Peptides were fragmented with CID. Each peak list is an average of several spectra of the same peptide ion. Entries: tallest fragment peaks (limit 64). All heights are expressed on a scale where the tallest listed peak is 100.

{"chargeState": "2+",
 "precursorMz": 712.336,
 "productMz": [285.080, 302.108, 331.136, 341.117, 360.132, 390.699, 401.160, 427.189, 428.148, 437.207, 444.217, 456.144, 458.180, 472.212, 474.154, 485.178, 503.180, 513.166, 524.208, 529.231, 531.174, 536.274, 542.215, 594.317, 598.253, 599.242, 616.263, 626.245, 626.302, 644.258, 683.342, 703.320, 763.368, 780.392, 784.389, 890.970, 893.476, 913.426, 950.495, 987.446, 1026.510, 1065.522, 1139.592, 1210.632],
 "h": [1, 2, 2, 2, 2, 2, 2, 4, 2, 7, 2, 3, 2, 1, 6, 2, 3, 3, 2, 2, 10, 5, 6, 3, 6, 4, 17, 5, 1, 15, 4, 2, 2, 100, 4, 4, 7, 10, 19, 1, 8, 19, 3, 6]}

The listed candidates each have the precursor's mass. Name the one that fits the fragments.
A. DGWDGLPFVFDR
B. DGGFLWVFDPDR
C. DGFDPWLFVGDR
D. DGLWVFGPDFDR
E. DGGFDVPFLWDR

DGWDGLPFVFDR, option A. Totals of matched b and y ions: 13 for A, 1 for B, 1 for C, 5 for D and 1 for E.

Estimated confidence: almost certain, 99%
Marked peaks:
int. WD: 302.108
a3: 331.136
b3-H2O: 341.117
y6 2+: 390.699
y3: 437.207
b4-H2O: 456.144
int. WDGL: 472.212
b4: 474.154
a5: 503.180
b5-H2O: 513.166
b5: 531.174
y4: 536.274
a6: 616.263
b6-H2O: 626.245
y10 2+: 626.302
b6: 644.258
y5: 683.342
prec-H2O 2+: 703.320
y6-NH3: 763.368
y6: 780.392
y7: 893.476
y8: 950.495
b9: 987.446
y9: 1065.522